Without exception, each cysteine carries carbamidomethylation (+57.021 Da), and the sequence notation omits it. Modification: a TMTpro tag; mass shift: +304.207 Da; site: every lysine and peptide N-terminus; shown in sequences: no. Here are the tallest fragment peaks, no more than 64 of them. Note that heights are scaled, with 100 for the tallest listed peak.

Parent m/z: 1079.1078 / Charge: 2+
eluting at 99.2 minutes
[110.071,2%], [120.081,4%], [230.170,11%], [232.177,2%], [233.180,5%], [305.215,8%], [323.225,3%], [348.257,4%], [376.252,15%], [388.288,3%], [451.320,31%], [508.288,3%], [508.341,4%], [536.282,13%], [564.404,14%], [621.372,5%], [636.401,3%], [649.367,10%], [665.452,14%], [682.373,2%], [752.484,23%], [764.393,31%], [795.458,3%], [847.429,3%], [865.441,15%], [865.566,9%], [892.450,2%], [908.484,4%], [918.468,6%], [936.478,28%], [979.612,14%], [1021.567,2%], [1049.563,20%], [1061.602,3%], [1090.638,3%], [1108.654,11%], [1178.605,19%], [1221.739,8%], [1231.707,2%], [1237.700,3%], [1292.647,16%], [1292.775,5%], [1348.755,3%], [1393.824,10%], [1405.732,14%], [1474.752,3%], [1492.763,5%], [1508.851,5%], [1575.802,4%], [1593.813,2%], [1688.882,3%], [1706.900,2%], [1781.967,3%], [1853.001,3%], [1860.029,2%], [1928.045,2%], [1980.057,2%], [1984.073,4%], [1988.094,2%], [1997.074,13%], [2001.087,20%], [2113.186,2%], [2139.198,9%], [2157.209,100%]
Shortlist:
1) ACIDTALENLSTLK | very strong, 99%
Mods: only the fixed ones; Calculated monoisotopic mass: 2156.2008 Da; Matched intensity: 81%; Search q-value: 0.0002; Observed mass: 2156.201 Da
Peaks accounted for: 451.32 = y1 | 564.40 = y2 | 665.45 = y3 | 752.48 = y4 | 865.57 = y5 | 979.61 = y6 | 1108.65 = y7 | 1221.74 = y8 | 1292.78 = y9 | 1393.82 = y10 | 1508.85 = y11 | 1781.97 = y13 | 376.25 = b1 | 536.28 = b2 | 649.37 = b3 | 764.39 = b4 | 865.44 = b5 | 936.48 = b6 | 1049.56 = b7 | 1178.61 = b8 | 1292.65 = b9 | 1405.73 = b10 | 1492.76 = b11 | 1593.81 = b12 | 1706.90 = b13 | 1090.64 = y7-H2O | 847.43 = b5-H2O | 918.47 = b6-H2O | 1474.75 = b11-H2O | 1575.80 = b12-H2O | 1688.88 = b13-H2O | 348.26 = a1 | 508.29 = a2 | 621.37 = a3 | 908.48 = a6 | 1021.57 = a7 | 2157.21 = prec | 305.22 = whole tag

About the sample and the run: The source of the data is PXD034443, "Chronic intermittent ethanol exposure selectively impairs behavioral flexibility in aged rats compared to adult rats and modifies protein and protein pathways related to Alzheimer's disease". The specimen is from Rattus norvegicus. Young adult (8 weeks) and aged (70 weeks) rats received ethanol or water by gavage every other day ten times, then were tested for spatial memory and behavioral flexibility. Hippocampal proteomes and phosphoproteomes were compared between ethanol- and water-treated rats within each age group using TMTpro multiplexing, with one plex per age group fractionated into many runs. Conditions of this sample: material: hippocampus; time: young adult (8 weeks old at start); tmt mix: ethanol gavage and water gavage rats; fraction: 7. The protein sample was treated with trypsin for digestion. Analysis was carried out on Q Exactive HF.